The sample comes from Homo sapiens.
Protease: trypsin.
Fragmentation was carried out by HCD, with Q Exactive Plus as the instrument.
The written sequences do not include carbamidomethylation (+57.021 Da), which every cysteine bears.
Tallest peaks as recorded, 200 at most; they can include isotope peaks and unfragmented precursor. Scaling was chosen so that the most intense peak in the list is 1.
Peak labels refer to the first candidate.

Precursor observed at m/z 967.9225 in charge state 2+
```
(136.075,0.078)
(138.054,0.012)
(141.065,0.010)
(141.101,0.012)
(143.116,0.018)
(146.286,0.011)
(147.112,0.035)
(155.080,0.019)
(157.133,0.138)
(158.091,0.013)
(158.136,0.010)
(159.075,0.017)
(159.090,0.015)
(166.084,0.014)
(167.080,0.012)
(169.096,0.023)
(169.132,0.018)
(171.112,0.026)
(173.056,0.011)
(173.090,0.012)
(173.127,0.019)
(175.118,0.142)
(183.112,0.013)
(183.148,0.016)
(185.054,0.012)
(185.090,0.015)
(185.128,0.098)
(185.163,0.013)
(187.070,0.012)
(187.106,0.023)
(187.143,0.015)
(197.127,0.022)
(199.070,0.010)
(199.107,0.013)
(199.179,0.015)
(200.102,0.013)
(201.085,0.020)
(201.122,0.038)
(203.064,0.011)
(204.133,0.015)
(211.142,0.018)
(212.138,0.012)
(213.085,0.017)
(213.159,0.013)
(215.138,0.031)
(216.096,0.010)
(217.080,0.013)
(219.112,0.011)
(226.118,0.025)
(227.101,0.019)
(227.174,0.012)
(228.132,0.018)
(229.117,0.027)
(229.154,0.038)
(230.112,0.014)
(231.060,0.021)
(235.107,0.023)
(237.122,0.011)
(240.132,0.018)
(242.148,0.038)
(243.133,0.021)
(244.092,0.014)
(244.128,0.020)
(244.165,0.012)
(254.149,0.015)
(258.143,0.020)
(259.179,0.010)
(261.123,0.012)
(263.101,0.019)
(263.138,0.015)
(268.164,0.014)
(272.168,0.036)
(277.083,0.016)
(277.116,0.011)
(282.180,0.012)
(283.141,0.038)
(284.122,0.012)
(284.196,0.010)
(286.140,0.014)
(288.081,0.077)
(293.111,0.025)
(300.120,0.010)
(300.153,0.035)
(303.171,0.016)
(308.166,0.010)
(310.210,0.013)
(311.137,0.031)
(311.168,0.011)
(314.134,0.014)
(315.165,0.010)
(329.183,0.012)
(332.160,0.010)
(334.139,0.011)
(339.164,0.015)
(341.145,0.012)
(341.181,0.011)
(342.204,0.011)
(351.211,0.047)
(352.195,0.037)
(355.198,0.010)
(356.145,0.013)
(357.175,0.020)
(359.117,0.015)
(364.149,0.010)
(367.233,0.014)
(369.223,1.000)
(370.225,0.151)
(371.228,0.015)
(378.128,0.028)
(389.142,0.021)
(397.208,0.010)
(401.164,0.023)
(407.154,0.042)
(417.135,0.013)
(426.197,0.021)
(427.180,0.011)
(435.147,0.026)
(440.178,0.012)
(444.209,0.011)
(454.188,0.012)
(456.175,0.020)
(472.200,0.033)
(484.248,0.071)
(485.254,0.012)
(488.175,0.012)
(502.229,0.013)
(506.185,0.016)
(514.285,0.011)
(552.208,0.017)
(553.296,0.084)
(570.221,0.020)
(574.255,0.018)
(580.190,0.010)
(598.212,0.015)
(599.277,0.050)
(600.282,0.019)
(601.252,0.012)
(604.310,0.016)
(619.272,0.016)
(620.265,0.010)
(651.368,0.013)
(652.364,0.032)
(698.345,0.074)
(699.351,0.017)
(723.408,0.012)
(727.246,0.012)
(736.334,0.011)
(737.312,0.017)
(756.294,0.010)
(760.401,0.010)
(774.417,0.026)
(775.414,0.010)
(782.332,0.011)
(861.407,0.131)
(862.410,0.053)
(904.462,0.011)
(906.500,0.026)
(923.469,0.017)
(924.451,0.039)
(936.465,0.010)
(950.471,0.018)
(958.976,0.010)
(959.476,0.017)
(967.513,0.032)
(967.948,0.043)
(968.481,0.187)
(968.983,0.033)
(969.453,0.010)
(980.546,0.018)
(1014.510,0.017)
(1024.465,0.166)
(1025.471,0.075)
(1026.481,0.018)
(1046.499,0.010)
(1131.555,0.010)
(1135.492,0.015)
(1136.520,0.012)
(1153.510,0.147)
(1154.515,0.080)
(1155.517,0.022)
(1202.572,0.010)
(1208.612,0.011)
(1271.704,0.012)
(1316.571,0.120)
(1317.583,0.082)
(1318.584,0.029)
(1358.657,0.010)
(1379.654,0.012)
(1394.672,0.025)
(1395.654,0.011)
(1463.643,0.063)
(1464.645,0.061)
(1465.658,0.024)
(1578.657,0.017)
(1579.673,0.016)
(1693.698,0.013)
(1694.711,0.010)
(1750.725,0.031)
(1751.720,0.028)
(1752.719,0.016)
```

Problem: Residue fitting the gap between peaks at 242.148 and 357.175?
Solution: The peaks are 115.027 apart, matching asparagine (N) with deamidation with residue mass 115.027.

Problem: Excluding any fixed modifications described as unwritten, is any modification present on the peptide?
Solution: Reportable modification: yes; deamidation on N4 and deamidation on N5.

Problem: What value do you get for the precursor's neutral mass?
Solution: Using (m/z − 1.00728) × 2, the mass is 1933.830 Da.

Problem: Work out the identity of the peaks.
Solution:
175.118: y1
272.168: y2
369.223: y3
484.248: y4
599.277: y5
698.345: y6
861.407: y7
1024.465: y8
1153.510: y9
1316.571: y10
1463.643: y11
1578.657: y12
1693.698: y13
1750.725: y14
185.128: b2
242.148: b3
357.175: b4
472.200: b5
619.272: b6
782.332: b7
158.091: y1-NH3
351.211: y3-H2O
352.195: y3-NH3
1135.492: y9-H2O
339.164: b4-H2O
454.188: b5-H2O
601.252: b6-H2O
157.133: a2
329.183: a4
444.209: a5
143.116: LG-CO internal
171.112: LG internal
173.056: GN[Deamidated] internal
185.090: DP-CO internal
203.064: N[Deamidated]N[Deamidated]-CO internal
213.085: DP internal
231.060: N[Deamidated]N[Deamidated] internal
235.107: N[Deamidated]F-CO internal
263.101: N[Deamidated]F internal
263.138: YV internal
283.141: FY-CO internal
286.140: LGN[Deamidated] internal
288.081: GN[Deamidated]N[Deamidated] internal
293.111: YE internal
311.137: FY internal
378.128: N[Deamidated]N[Deamidated]F internal
401.164: LGN[Deamidated]N[Deamidated] internal
426.197: YYV internal
427.180: VDDP internal
435.147: GN[Deamidated]N[Deamidated]F internal
440.178: FYE internal
456.175: YEY internal
136.075: imm Y
158.136: a2 iso1
370.225: y3 iso1
371.228: y3 iso2
485.254: y4 iso1
600.282: y5 iso1
699.351: y6 iso1
862.410: y7 iso1
1025.471: y8 iso1
1026.481: y8 iso2
1154.515: y9 iso1
1155.517: y9 iso2
1317.583: y10 iso1
1318.584: y10 iso2
1464.645: y11 iso1
1465.658: y11 iso2
1579.673: y12 iso1
1694.711: y13 iso1
1751.720: y14 iso1
1752.719: y14 iso2

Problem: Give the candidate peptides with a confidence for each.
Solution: ALGN[Deamidated]N[Deamidated]FYEYYVDDPPR
Reliability: 98%

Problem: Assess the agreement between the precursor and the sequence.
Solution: The calculated value is m/z 967.9258, and the resulting error is -3.4 ppm.